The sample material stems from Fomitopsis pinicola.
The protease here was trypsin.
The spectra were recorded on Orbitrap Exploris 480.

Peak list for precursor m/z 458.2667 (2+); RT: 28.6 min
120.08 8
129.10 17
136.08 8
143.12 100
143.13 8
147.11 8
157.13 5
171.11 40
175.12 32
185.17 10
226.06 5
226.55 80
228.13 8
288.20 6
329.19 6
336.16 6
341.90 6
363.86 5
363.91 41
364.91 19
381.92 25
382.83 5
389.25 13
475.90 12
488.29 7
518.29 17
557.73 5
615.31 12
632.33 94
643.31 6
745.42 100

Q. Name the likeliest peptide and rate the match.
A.
- AVINETLR (confident, 98%)

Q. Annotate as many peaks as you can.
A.
175.12	y1
288.20	y2
389.25	y3
518.29	y4
632.33	y5
745.42	y6
171.11	b2
615.31	y5-NH3
143.12	a2
228.13	IN internal

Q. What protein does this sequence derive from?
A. Cytochrome P450 (DAEQUDRAFT_736893, A0A165S1F8, Daedalea quercina), residues 446 to 453; the same sequence is also encoded elsewhere (other genes: 11).